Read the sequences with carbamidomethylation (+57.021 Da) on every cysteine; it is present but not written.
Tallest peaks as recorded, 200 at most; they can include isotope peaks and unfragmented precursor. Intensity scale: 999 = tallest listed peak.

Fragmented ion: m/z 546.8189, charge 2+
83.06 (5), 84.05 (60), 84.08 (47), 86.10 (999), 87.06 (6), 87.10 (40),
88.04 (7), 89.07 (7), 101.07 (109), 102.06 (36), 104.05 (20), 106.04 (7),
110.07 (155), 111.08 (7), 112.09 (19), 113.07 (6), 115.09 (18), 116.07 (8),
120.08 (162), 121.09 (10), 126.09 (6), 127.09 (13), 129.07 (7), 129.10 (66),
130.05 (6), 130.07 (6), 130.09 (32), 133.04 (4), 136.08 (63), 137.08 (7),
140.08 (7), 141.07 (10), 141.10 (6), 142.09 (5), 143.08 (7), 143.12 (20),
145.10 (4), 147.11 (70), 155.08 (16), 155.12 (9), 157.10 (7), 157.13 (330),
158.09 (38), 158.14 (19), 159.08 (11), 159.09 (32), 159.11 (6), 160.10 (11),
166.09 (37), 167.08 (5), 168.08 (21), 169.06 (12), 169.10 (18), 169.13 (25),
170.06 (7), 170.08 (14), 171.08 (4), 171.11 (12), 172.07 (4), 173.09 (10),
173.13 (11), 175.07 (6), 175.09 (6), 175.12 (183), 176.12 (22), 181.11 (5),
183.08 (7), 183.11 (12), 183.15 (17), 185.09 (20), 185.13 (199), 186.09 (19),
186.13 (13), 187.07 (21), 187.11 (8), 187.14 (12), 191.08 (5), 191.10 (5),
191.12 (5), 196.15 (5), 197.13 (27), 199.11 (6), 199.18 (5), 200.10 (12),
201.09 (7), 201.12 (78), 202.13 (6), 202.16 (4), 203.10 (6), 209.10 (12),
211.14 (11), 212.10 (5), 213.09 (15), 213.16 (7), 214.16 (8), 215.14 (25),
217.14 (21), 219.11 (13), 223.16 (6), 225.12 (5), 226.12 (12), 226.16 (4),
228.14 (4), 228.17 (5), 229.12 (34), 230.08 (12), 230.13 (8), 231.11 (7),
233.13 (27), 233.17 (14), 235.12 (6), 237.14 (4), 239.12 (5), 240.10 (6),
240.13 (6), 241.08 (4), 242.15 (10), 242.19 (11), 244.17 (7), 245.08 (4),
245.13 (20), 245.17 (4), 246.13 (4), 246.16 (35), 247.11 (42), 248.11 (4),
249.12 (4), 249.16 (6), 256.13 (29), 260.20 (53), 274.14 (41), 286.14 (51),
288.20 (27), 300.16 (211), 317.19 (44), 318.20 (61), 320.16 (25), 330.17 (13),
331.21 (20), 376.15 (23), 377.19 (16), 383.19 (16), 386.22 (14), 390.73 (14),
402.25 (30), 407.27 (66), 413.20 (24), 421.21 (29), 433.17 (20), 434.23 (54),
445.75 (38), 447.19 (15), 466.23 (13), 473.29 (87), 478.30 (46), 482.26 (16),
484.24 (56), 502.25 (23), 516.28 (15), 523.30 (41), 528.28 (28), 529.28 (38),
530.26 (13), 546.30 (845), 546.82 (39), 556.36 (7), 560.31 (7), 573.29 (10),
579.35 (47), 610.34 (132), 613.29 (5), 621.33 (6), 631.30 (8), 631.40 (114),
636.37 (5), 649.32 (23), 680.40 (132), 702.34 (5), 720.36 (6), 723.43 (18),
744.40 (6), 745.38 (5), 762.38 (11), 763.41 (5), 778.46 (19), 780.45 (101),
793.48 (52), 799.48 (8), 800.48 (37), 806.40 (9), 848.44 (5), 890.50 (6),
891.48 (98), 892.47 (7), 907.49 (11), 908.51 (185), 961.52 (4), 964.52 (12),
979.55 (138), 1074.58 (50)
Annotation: 147.11: y1+ +K, 260.20: y2+ +L, 407.27: y3+ +F, 478.30: y4+ +A, 579.35: y5+ +T, 680.40: y6+ +T, 793.48: y7+ +I, 908.51: y8+ +D, 979.55: y9+ +A, 185.13: b2+ +LA, 300.16: b3+ +D, 129.10: y1-H2O+, 130.09: y1-NH3+, 242.19: y2-H2O+, 890.50: y8-H2O+, 891.48: y8-NH3+, 445.75: y8-H2O++, 157.13: a2+, 546.82: parent++, 145.10: int TA-CO, 155.08: int TA-H2O, 159.08: int AD-CO, 173.09: int TA, 185.09: int TT-H2O, 187.07: int AD, 187.14: int IT-CO, 191.12: int AF-CO, 197.13: int IT-H2O, 201.12: int DI-CO, 203.10: int TT, 215.14: int IT, 219.11: int AF, 229.12: int DI, 320.16: int TAF, 330.17: int DIT, 421.21: int TTAF, 84.08: immonium K-NH3, 86.10: immonium L/I, 88.04: immonium D, 120.08: immonium F, 87.10: immonium L/I isotope, 121.09: immonium F isotope, 158.14: a2+ isotope, 186.13: b2+ isotope, 202.13: int DI-CO isotope
Assignment: LADITTAFLK, probability 0.99
Modified residues: none
Formula: C51H85N11O15
Monoisotopic mass: 1091.6227 Da
Precursor error: +0.5 ppm
Bonds covered: 9 of 9
From protein: Uroporphyrinogen decarboxylase (hemE, A0ABY3Z152)
Location: 193-202
Protein's organism: Streptomyces rimosus
Neutral mass: 1091.623 Da
Residues the ladder does not order: none

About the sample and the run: Species sampled: Streptomyces rimosus subsp. rimosus. Sample conditions: material: cells. Protein digestion was performed with trypsin. The peptides were measured on Q Exactive HF. Fragments with a clear isotope pattern were recalculated as singly charged ions.